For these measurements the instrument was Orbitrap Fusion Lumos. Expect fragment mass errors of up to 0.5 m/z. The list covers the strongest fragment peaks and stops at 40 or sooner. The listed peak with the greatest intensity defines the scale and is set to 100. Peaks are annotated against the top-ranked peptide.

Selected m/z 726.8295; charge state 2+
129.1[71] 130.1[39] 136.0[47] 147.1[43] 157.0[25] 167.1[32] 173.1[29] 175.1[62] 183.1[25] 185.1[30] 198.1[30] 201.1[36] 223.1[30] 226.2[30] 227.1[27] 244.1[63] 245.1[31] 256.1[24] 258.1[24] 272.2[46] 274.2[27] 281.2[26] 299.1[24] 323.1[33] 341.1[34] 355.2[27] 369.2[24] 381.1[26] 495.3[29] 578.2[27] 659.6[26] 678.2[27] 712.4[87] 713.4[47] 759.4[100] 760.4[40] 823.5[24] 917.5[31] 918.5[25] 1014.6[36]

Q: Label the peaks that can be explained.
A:
ion	m/z
y1	175.1
y2	272.2
y7	759.4
y9	917.5
y10	1014.6
b2	201.1
b2-H2O	183.1
b4-H3PO4	341.1
b6-H3PO4	495.3
a2	173.1
a3	244.1
precursor-H3PO4++	678.2
y7 iso1	760.4

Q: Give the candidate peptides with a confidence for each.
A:
#1 EAAS(+79.97)PGTPAATFPR: 0.99